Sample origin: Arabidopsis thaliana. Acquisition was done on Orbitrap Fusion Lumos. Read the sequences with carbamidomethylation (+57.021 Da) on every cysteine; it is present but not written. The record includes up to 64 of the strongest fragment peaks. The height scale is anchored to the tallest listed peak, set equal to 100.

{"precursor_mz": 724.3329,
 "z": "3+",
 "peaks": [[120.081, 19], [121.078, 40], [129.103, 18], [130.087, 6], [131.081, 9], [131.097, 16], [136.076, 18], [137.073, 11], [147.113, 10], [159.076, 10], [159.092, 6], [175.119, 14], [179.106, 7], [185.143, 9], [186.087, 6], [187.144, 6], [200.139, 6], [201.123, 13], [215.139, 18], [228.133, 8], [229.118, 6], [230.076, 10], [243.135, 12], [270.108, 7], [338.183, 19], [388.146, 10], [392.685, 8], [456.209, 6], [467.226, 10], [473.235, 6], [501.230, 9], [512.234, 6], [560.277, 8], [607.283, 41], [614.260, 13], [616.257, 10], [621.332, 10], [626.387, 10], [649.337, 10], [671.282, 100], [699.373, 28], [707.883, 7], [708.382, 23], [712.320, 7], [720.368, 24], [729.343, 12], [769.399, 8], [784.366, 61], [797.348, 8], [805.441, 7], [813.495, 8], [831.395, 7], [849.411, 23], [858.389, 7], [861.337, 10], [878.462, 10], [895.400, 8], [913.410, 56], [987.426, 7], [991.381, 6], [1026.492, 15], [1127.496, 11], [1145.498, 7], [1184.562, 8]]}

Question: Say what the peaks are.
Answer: [(175.12, "y1"), (338.18, "y2"), (467.23, "y3"), (614.26, "y4"), (671.28, "y5"), (784.37, "y6"), (392.69, "y6 2+"), (913.41, "y7"), (1026.49, "y8"), (1184.56, "y10"), (159.08, "b2"), (388.15, "b4"), (501.23, "b5"), (616.26, "b6"), (729.34, "b7"), (858.39, "b8"), (987.43, "b9"), (1145.50, "b11"), (607.28, "y5-CH4SO"), (720.37, "y6-CH4SO"), (849.41, "y7-CH4SO"), (895.40, "y7-H2O"), (712.32, "b7-NH3"), (131.08, "a2"), (473.24, "a5"), (187.14, "internal-TL-CO"), (201.12, "internal-DL-CO"), (215.14, "internal-TL"), (229.12, "internal-DL"), (230.08, "internal-ND"), (243.14, "internal-IE"), (136.08, "Y immonium")]

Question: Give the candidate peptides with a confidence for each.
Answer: GTNDLDIEEGTLEIGM(ox)EYR
Est. probability: 0.99